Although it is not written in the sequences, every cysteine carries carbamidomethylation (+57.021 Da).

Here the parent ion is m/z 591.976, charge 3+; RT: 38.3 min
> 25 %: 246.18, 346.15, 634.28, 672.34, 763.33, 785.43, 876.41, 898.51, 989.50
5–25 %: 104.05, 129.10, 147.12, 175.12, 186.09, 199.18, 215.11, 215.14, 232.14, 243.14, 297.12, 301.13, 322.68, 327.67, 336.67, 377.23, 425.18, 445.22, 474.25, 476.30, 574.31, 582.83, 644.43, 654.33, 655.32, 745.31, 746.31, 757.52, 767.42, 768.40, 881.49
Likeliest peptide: KIDNNSILIECNQGR
Match confidence: 99%
Close rivals: none close
Mods: only the fixed ones; Chemical formula: C72H124N24O26S; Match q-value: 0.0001; Source protein: Glycosyl transferase family 1 domain-containing protein (CNY62_04685, A0A1D2LXV5); Location: 28-42; Order not shown by the fragments: K1-S6, N12-Q13
Identified fragments: y1+ (175.12), internal QG (186.09), internal IE-CO (215.14), y2+ (232.14), internal IE (243.14), b6-H2O++ (327.67), b6++ (336.67), y4+ (474.25), y5+ (634.28), b6-H2O+ (654.33), b6-NH3+ (655.32), b6+ (672.34), y6-H2O+ (745.31), y6-NH3+ (746.31), y6+ (763.33), b7-H2O+ (767.42), b7-NH3+ (768.40), b7+ (785.43), y7+ (876.41), b8-NH3+ (881.49), b8+ (898.51), y8+ (989.50)

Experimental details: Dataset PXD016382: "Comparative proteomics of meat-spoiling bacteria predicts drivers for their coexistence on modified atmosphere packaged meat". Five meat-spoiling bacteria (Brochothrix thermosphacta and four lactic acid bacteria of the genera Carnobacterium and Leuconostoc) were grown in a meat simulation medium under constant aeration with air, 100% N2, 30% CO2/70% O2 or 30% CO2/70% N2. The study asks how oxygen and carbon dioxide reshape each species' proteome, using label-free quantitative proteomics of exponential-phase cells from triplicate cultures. Sample conditions: material: bacterial cells; medium: meat simulation medium; time: exponential growth phase. The proteins underwent trypsin digestion. Measured on Q Exactive HF-X (HCD).